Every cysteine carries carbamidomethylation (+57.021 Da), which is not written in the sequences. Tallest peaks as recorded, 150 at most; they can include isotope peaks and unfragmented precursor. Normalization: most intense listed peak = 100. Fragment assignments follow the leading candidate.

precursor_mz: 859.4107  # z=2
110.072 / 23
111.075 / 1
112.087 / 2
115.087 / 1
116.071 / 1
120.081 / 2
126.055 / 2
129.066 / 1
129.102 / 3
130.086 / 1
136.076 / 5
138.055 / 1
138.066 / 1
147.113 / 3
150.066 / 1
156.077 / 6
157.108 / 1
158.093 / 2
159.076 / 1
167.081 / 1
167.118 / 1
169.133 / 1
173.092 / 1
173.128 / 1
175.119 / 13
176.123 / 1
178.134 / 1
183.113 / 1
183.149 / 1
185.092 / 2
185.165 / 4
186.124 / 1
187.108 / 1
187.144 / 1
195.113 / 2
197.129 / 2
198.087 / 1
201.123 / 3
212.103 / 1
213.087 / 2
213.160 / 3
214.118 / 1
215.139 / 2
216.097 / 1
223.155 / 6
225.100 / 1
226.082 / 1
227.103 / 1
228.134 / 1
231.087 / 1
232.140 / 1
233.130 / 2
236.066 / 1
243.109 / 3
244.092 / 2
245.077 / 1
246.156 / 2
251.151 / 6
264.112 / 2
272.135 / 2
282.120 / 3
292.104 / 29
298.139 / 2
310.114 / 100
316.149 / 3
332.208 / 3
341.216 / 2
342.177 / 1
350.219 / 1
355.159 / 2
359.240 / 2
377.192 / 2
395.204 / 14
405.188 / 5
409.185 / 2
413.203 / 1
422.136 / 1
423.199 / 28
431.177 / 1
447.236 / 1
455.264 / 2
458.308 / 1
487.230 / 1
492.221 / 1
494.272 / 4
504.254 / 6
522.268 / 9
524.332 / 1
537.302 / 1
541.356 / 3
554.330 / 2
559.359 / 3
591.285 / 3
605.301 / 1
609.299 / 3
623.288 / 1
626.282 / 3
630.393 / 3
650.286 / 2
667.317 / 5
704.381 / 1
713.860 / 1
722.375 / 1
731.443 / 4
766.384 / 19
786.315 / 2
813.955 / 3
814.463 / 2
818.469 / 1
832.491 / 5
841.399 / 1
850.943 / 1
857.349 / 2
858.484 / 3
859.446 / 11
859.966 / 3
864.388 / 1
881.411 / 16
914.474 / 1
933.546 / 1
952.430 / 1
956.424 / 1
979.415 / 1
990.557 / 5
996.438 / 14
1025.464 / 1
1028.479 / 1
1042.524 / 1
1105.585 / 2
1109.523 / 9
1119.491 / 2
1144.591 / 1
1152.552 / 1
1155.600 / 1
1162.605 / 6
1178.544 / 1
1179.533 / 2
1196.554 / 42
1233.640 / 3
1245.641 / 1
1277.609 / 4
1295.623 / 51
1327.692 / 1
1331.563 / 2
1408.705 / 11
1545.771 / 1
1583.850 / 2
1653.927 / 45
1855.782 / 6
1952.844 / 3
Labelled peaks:
110.072 → imm. H
111.075 → imm. H isotope
112.087 → imm. R-NH3
136.076 → imm. Y
157.108 → y1-H2O
158.093 → y1-NH3
159.076 → GT internal
173.128 → SI-CO internal
175.119 → y1
176.123 → y1 isotope
183.113 → SI-H2O internal
185.165 → IV-CO internal
187.108 → VS internal
198.087 → TN-H2O internal
201.123 → SI internal
213.160 → IV internal
216.097 → TN internal
223.155 → HI-CO internal
251.151 → HI internal
272.135 → y2-NH3
282.120 → a3
292.104 → b3-H2O
298.139 → SID-H2O internal
310.114 → b3
316.149 → SID internal
350.219 → HIV internal
395.204 → a4
405.188 → b4-H2O
423.199 → b4
431.177 → SIDD internal
447.236 → y4
487.230 → y5-NH3
494.272 → a5
504.254 → y5
522.268 → b5
591.285 → b6-H2O
609.299 → b6
650.286 → y6-NH3
667.317 → y6
766.384 → y7
864.388 → y8-NH3
881.411 → y8
952.430 → b9
979.415 → y9-NH3
996.438 → y9
1109.523 → y10
1178.544 → y11-H2O
1179.533 → y11-NH3
1196.554 → y11
1277.609 → y12-H2O
1295.623 → y12
1408.705 → y13
1545.771 → y14
What it could be:
#1 GDHIVSIDDVYGGTNR - 99%
Modified residues: none | Chemical formula: C72H112N22O27 | Calculated mass: 1716.8067 Da | Error: +0.1 ppm | Intensity explained: 68% | Bond coverage: 12 of 15 | From protein: cystathionine gamma-lyase (LOC118272150, A0A2H1VG61) | Position in protein: 99-114 | Organism: Spodoptera frugiperda | Observed mass: 1716.807 Da | Order not shown by the fragments: G1-D2, G13-N15

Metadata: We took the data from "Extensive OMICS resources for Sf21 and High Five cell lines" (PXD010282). The study covers Spodoptera frugiperda and Trichoplusia ni. The sample: strain: Sf21; material: cells; extract: tryptic peptides, high pH reversed-phase prefractionated; method: MaxQuant Andromeda peak list, HCD FTMS. Protease for the digest: trypsin. Multiply charged fragments may be listed at their singly charged m/z, since the data were charge-deconvoluted.